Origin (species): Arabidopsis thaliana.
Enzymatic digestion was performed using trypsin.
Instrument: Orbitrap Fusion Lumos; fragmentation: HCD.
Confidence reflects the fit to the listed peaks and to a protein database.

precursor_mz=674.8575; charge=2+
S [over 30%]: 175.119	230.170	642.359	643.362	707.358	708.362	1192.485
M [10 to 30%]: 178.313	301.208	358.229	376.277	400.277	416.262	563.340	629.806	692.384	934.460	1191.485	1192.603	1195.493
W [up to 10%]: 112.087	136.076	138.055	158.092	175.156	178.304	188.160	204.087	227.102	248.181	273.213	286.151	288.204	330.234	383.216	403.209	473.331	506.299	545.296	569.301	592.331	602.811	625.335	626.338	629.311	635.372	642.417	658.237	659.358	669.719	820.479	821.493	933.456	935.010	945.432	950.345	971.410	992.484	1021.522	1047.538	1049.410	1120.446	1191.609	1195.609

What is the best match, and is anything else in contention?
[+229.1629]-QFSDPELQR
Estimated probability: 0.99
Close rivals: nothing close

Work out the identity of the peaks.
112.087 R-NH3 immonium, 158.092 y1-NH3, 175.119 y1, 230.170 intact tag, 286.151 y2-NH3, 330.234 a1, 358.229 b1, 416.262 y3, 592.331 b3, 625.335 y5-NH3, 642.359 y5, 707.358 b4, 933.456 b6

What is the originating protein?
Heat shock 70 kDa protein 14 (HSP70-14, Q9S7C0), residues 74 to 82; it is shared, with other genes numbering 8.

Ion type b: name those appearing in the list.
b1, b3, b4 and b6.